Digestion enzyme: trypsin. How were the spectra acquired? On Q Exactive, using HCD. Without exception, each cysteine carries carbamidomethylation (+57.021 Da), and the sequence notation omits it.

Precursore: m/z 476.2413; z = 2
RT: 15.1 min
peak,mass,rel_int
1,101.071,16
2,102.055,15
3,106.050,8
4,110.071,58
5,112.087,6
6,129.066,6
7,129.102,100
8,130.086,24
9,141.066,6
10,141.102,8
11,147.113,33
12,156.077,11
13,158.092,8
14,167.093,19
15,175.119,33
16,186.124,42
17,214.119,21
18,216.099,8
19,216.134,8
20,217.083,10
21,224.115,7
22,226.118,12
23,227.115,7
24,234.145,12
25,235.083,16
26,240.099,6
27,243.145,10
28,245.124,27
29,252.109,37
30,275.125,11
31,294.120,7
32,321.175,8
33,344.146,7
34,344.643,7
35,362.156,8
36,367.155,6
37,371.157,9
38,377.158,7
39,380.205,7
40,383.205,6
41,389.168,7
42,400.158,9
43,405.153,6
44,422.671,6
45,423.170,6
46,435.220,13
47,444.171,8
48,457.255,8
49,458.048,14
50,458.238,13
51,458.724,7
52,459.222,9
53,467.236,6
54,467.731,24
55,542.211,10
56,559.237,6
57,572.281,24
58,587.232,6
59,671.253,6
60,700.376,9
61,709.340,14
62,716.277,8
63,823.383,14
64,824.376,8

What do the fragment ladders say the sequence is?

Precursor m/z 476.2413, charge 2+, neutral mass 950.468 Da.

With water plus a proton (19.018) as the starting point, the y ladder from the C-terminus reads:
y1 147.113: +128.095 = K
y2 234.145: +87.032 = S
y3 321.175: +87.030 = S
y4 435.220: +114.045 = N
y5 572.281: +137.061 = H
y6 709.340: +137.059 = H
y7 823.383: +114.043 = N
The gap from the last y ion to the whole peptide (MH+) is 128.09, which corresponds to K

The b series goes from the N-terminus, and its starting value is a proton (1.007):
b2 243.145: +242.138 = maybe E + L/I, or K + N; order not shown
b3 380.205: +137.060 = H

The matched sequence, KNHHNSSK, has a theoretical mass of 950.468 Da.

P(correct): 99%
Labelled peaks: H immonium (110.071) | y1-H2O+ (129.102) | y1-NH3+ (130.086) | y1+ (147.113) | y2-H2O+ (216.134) | b2-NH3+ (226.118) | y2+ (234.145) | b2+ (243.145) | y3+ (321.175) | b3+ (380.205) | int(NHH) (389.168) | y4+ (435.220) | precursor-H2O++ (467.236) | precursor-NH3++ (467.731) | y5+ (572.281) | y6+ (709.340) | y7+ (823.383)